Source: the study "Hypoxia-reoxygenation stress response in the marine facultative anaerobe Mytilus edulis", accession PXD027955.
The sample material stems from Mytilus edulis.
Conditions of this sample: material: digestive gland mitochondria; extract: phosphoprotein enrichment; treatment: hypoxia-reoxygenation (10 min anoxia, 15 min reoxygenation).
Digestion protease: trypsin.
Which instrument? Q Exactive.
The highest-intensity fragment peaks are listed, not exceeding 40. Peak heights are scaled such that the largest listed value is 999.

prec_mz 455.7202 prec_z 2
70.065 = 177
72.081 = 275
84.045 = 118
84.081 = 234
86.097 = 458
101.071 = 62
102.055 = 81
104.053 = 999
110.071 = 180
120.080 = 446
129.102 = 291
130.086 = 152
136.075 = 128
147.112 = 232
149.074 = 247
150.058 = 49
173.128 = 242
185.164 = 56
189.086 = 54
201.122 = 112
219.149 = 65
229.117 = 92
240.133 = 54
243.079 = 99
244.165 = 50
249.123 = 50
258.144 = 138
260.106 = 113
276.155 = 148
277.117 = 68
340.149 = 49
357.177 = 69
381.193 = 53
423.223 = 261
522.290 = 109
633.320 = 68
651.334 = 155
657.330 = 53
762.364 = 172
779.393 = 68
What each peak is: M immonium (104.053), F immonium (120.080), y1-H2O (129.102), V immonium (72.081), y3 (423.223), K-NH3 immonium (84.081), y1 (147.112), y6-NH3 (762.364), y5 (651.334), y1-NH3 (130.086), y2 (276.155), y2-H2O (258.144), E-H2O immonium (84.045), b2 (260.106), int EV-CO (201.122), y4 (522.290), b2-NH3 (243.079), int EV (229.117), E immonium (102.055), int QEV (357.177), y5-H2O (633.320), y6 (779.393), int FE (277.117), Q immonium (101.071), y6-H2O^2 (381.193), int FE-CO (249.123)
Peptide call: MQEVFEK (confidence 99%)
Formula: C40H63N9O13S; Monoisotopic mass: 909.4266 Da; Explained intensity: 71%; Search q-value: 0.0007; Neutral mass: 909.426 Da; Stretches of unproven order: none